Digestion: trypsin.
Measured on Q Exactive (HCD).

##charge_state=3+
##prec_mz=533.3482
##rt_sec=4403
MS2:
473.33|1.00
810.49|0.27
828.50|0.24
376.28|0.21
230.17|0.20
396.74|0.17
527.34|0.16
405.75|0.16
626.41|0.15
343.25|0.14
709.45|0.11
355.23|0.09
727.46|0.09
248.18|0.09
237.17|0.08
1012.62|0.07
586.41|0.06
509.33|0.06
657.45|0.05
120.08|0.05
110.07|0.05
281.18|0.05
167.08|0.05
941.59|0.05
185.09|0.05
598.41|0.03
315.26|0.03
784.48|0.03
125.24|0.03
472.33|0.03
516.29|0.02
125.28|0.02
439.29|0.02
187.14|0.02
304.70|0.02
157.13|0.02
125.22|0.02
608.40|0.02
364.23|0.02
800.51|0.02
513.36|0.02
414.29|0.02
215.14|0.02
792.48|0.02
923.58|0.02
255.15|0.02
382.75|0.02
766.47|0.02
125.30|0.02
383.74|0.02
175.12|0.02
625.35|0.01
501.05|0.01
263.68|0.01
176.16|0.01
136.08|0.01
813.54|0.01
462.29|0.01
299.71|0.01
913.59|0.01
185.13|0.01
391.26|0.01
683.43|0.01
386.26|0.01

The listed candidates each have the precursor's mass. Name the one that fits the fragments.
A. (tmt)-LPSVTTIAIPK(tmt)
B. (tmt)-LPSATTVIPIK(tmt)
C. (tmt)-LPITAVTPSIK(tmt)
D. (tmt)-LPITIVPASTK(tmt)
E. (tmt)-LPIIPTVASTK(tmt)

Which one? A, (tmt)-LPSVTTIAIPK(tmt). Counting the matched b and y ions gives 12 for A, 5 for B, 2 for C, 2 for D and 2 for E.

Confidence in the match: almost certain, 99%
Ion assignments: 473.33 = y(2)+ | 810.49 = b(6)-H2O+ | 828.50 = b(6)+ | 376.28 = y(1)+ | 230.17 = whole tag | 527.34 = b(3)+ | 626.41 = b(4)+ | 343.25 = b(1)+ | 709.45 = b(5)-H2O+ | 727.46 = b(5)+ | 237.17 = y(2)++ | 1012.62 = b(8)+ | 586.41 = y(3)+ | 509.33 = b(3)-H2O+ | 657.45 = y(4)+ | 167.08 = internal-PS-H2O | 941.59 = b(7)+ | 185.09 = internal-PS | 598.41 = a(4)+ | 315.26 = a(1)+ | 187.14 = internal-TI-CO | 157.13 = internal-IA-CO | 608.40 = b(4)-H2O+ | 800.51 = a(6)+ | 215.14 = internal-TI | 923.58 = b(7)-H2O+ | 913.59 = a(7)+ | 185.13 = internal-IA